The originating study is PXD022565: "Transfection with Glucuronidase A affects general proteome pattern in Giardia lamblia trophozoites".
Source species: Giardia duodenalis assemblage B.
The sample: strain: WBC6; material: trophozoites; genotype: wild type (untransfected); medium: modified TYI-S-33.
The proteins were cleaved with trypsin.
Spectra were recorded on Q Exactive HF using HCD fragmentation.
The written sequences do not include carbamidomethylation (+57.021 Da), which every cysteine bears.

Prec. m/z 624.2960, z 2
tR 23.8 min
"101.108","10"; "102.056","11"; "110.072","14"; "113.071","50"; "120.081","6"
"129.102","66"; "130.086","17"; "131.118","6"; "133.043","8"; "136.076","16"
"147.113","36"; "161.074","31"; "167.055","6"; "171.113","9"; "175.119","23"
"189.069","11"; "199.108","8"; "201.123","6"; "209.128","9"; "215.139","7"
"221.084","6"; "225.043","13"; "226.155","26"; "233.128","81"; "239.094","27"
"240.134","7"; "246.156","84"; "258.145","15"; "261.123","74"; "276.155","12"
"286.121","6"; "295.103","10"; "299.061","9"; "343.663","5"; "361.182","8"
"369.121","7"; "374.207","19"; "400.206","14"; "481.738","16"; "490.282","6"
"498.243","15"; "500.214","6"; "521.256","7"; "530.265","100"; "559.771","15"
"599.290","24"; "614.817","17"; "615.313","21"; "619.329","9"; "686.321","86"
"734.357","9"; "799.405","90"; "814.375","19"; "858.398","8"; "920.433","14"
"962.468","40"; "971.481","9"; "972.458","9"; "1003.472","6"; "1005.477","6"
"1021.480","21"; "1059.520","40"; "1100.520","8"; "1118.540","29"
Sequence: GMPYLSTHDAR
Conf.: 0.99
Modified residues: none; Formula: C53H82N16O17S; Calculated mass: 1246.5765 Da; Error: +0.8 ppm; Cleavages seen: 9 of 10; Order not fixed by the main ion series: G1-M2
Fragment matches: 110.072 -> imm(H), 136.076 -> imm(Y), 161.074 -> a2+, 175.119 -> y1+, 189.069 -> b2+, 201.123 -> int. LS, 233.128 -> int. PY-CO, 246.156 -> y2+, 261.123 -> int. PY, 286.121 -> b3+, 343.663 -> y6++, 361.182 -> y3+, 374.207 -> int. PYL, 400.206 -> y7++, 481.738 -> y8++, 498.243 -> y4+, 521.256 -> y9-H2O++, 530.265 -> y9++, 599.290 -> y5+, 686.321 -> y6+, 799.405 -> y7+, 962.468 -> y8+, 1059.520 -> y9+